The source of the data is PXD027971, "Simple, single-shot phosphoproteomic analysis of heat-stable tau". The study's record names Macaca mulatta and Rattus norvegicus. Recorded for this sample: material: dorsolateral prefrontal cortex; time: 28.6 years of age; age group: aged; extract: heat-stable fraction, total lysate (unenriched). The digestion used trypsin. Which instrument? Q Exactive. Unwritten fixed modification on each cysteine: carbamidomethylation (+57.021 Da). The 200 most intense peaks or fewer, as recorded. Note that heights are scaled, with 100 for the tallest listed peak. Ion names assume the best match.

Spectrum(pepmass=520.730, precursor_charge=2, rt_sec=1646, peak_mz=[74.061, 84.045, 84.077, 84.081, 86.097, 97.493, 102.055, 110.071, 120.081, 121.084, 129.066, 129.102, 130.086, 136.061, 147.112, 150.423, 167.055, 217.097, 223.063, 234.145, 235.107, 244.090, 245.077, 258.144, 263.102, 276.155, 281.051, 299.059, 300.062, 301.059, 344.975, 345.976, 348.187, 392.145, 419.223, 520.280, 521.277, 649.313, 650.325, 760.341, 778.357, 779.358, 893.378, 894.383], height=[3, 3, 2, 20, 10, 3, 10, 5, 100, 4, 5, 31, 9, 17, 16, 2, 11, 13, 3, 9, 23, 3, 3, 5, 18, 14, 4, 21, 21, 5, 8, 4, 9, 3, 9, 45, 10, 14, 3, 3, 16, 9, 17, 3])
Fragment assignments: 74.06 is immonium T; 84.05 is immonium E-H2O; 84.08 is immonium K-NH3; 102.06 is immonium E; 120.08 is immonium F; 121.08 is immonium F M+1; 129.10 is y1-H2O; 130.09 is y1-NH3; 147.11 is y1; 234.15 is y2; 235.11 is a2; 245.08 is internal DE; 263.10 is b2; 348.19 is y3; 392.15 is b3; 419.22 is y4; 649.31 is y6; 760.34 is y7-H2O; 778.36 is y7; 779.36 is y7 M+1; 893.38 is y8; 894.38 is y8 M+1
Match: FDEETANSK 99%
Matched intensity: 61%
Bond coverage: 7 of 8
Residues the ladder does not order: E4-T5